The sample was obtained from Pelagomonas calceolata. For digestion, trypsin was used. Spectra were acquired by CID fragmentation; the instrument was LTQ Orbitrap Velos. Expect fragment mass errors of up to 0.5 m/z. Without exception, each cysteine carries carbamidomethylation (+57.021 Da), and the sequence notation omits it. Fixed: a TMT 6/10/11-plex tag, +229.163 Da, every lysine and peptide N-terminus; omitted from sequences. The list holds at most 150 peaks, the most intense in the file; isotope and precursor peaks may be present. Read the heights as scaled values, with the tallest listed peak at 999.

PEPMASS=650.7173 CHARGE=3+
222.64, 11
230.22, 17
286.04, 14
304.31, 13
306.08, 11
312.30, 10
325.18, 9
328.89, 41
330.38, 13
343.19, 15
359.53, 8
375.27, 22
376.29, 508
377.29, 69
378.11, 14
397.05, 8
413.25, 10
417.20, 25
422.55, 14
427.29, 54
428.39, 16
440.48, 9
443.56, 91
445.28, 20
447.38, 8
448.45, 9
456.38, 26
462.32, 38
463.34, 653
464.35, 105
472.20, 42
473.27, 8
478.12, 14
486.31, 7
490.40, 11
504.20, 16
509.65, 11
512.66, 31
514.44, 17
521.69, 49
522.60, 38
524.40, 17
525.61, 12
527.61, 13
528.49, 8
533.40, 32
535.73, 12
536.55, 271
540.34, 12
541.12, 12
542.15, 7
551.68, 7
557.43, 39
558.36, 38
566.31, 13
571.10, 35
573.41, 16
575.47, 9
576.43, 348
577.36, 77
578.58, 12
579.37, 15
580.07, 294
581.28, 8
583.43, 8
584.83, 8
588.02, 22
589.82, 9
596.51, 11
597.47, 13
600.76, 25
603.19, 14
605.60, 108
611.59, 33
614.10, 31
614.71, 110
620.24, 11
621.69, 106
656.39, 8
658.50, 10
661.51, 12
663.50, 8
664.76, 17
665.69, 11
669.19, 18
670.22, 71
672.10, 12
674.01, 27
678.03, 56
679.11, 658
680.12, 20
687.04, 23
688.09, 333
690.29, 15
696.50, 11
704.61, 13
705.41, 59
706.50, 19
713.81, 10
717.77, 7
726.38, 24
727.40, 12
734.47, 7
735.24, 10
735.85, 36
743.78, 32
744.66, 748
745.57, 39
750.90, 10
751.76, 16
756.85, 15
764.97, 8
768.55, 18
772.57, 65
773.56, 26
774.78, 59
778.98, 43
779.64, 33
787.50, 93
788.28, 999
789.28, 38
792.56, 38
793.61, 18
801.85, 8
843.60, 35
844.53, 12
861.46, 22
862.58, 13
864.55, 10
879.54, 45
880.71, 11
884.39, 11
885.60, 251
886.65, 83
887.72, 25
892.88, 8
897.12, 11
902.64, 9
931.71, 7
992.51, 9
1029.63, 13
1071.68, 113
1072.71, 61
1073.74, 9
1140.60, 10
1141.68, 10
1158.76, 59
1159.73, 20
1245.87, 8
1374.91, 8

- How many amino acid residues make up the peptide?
  Peptide length = 13 residues.

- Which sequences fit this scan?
  #1 ILTTNLWSSELSK: high

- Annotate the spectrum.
  376.29: y1, 377.29: y1 iso1, 443.56: b6²⁺, 456.38: b2, 463.34: y2, 464.35: y2 iso1, 533.40: y7²⁺, 536.55: b7²⁺, 557.43: b3, 576.43: y3, 577.36: y3 iso1, 580.07: b8²⁺, 614.71: b9-H2O²⁺, 679.11: b10-H2O²⁺, 688.09: b10²⁺, 705.41: y4, 706.50: y4 iso1, 744.66: b11²⁺, 772.57: b5, 773.56: b5 iso1, 778.98: b12-H2O²⁺, 788.28: b12²⁺, 792.56: y5, 793.61: y5 iso1, 879.54: y6, 880.71: y6 iso1, 885.60: b6, 886.65: b6 iso1, 1071.68: b7, 1072.71: b7 iso1, 1158.76: b8, 1159.73: b8 iso1

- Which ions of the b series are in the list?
  b2, b3, b5, b6, b7, b8, b10, b11 and b12.

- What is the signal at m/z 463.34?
  Peak at m/z 463.34, assigned y2: the last 2 residues (SK), charge 1+.